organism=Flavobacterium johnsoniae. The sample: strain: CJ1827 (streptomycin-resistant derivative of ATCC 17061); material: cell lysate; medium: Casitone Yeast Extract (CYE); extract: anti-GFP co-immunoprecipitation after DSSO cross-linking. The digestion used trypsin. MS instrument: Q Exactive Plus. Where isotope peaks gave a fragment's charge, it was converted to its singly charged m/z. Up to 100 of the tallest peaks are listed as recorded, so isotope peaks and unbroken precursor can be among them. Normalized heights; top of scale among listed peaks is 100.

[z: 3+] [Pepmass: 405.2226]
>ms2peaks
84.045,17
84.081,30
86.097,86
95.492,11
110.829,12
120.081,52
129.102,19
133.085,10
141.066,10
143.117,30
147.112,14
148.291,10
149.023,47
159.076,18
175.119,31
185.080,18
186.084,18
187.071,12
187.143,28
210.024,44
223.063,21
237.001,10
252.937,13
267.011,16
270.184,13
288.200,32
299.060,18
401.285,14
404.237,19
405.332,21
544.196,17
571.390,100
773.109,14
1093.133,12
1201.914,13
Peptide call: GEAGDNVGLLLR 0.99
Formula: C51H88N16O18 | Monoisotopic mass: 1212.6463 Da | Intensity explained: 38% | Backbone bonds with an ion: 6 of 11 | Organism: Flavobacterium johnsoniae | Neutral mass: 1212.646 Da | Residues the ladder does not order: G1-E2, A3-N6, G8-L9
Annotation:
84.045  imm. E-H2O
86.097  imm. L/I
159.076  a2
175.119  y1
187.071  b2
288.200  y2
401.285  y3
544.196  b6
571.390  y5